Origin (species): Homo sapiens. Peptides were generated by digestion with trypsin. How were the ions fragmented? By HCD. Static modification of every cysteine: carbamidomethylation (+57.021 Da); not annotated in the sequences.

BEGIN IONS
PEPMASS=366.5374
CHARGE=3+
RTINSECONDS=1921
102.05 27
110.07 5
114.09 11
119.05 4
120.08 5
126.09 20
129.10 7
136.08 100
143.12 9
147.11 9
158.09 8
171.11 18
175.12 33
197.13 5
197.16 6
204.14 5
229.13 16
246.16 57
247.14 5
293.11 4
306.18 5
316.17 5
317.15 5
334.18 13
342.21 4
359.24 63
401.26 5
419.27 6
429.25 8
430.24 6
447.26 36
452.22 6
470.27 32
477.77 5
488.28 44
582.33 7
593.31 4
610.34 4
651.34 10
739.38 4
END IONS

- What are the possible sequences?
  (ac)-KYLYEIAR, 99%

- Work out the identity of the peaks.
  136.08: immonium Y; 359.24: y3+; 246.16: y2+; 488.28: y4+; 447.26: b3+; 175.12: y1+; 470.27: y4-H2O+; 102.05: immonium E; 171.11: b1+; 229.13: y2-NH3+; 334.18: b2+; 651.34: y5+; 143.12: a1+; 429.25: b3-H2O+; 158.09: y1-NH3+; 430.24: b3-NH3+; 419.27: a3+; 317.15: b2-NH3+; 306.18: a2+; 316.17: b2-H2O+; 342.21: y3-NH3+; 293.11: internal-YE

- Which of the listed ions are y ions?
  y1, y2, y3, y4 and y5.